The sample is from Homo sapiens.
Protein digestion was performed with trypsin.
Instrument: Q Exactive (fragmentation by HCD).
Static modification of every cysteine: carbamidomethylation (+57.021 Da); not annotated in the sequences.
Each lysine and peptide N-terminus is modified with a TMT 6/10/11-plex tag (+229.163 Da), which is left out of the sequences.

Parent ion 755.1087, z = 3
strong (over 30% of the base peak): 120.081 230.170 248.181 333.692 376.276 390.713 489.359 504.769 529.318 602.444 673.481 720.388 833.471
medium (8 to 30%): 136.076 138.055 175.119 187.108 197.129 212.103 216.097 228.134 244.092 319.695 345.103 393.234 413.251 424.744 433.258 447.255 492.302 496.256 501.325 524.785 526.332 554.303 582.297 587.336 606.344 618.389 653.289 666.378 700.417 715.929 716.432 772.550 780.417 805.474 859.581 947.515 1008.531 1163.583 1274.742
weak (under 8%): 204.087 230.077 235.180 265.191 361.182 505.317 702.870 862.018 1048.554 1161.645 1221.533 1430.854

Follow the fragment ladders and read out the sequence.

The precursor has m/z 755.1087 and charge 3+, which gives a neutral mass of 2262.304 Da.

y ladder as read from the C-terminus, with water plus a proton (19.018) as the base:
y1 376.276: +357.258 = K(+229.16)
y2 489.359: +113.083 = L/I
y3 602.444: +113.085 = L/I
y4 673.481: +71.037 = A
y5 772.550: +99.069 = V
y6 859.581: +87.031 = S
y(n) 1430.854: +571.273 = an unresolved gap
End of the y ladder to MH+: 832.46 = an unresolved gap

b series, N-terminal residue first, counted from a proton (1.007):
b1 393.234: +392.227 = Y with the terminal +229.16
b2 492.302: +99.068 = V
b3 606.344: +114.042 = N
b4 720.388: +114.044 = N
b5 833.471: +113.083 = L/I
b6 947.515: +114.044 = N
b7 1048.554: +101.039 = T
b8 1163.583: +115.029 = D

Between the cleavages of b 1163.583 and y 859.581, by the precursor mass: 241.15 = a gap that fits L/I + Q (order open)

What the steps support is YVNNLNTD[241.15]SVALLK; they leave the rest open. Each L may be isoleucine.

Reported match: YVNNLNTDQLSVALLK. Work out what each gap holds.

241.15 = QL (calculated 241.143)
Its calculated mass is 2262.299 Da, and the precursor gives 2262.304.

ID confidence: 99%
Interpreted peaks:
136.076  imm. Y
230.170  tag ion
376.276  y1
393.234  b1
489.359  y2
492.302  b2
602.444  y3
606.344  b3
673.481  y4
715.929  y11²⁺
716.432  y11²⁺ isotope
720.388  b4
772.550  y5
805.474  a5
833.471  b5
859.581  y6
947.515  b6
1048.554  b7
1163.583  b8
1430.854  y11